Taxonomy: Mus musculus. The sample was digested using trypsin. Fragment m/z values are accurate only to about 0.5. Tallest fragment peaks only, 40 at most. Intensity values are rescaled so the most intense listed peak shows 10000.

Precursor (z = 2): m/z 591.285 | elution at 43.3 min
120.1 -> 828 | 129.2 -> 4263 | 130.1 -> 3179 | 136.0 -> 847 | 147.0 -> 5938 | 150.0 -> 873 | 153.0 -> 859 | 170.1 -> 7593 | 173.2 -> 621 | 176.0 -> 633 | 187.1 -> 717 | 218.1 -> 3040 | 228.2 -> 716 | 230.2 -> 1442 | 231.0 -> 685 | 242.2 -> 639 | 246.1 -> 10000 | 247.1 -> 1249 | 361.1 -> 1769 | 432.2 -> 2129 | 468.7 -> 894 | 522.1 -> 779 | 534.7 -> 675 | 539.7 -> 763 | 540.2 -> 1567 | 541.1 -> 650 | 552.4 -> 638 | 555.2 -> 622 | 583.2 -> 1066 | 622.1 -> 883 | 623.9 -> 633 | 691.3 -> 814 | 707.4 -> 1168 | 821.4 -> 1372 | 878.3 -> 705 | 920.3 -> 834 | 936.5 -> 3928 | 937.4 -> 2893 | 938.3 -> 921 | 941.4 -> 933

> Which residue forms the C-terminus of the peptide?
Residue: lysine (K).

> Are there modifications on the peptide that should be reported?
No, there is none to report.

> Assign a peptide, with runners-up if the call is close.
1. NMDNFKADVK, 0.99

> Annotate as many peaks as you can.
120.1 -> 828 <F immonium> | 129.2 -> 4263 <y1-H2O> | 130.1 -> 3179 <none> | 136.0 -> 847 <none> | 147.0 -> 5938 <y1> | 150.0 -> 873 <none> | 153.0 -> 859 <none> | 170.1 -> 7593 <none> | 173.2 -> 621 <none> | 176.0 -> 633 <none> | 187.1 -> 717 <none> | 218.1 -> 3040 <a2> | 228.2 -> 716 <none> | 230.2 -> 1442 <none> | 231.0 -> 685 <none> | 242.2 -> 639 <none> | 246.1 -> 10000 <y2> | 247.1 -> 1249 <none> | 361.1 -> 1769 <b3> | 432.2 -> 2129 <y4> | 468.7 -> 894 <y8++ or b8++> | 522.1 -> 779 <none> | 534.7 -> 675 <y9++> | 539.7 -> 763 <none> | 540.2 -> 1567 <none> | 541.1 -> 650 <none> | 552.4 -> 638 <none> | 555.2 -> 622 <none> | 583.2 -> 1066 <none> | 622.1 -> 883 <b5> | 623.9 -> 633 <none> | 691.3 -> 814 <none> | 707.4 -> 1168 <y6> | 821.4 -> 1372 <y7> | 878.3 -> 705 <none> | 920.3 -> 834 <none> | 936.5 -> 3928 <y8> | 937.4 -> 2893 <y8 isotope> | 938.3 -> 921 <none> | 941.4 -> 933 <none>

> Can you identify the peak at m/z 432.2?
The peak at m/z 432.2 is y4: the last 4 residues (ADVK), charge 1+.

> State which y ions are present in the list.
y1, y2, y4, y6, y7, y8 and y9.

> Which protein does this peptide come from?
Inter-alpha-trypsin inhibitor heavy chain H3 (Itih3, Q61704), residues 511 to 520.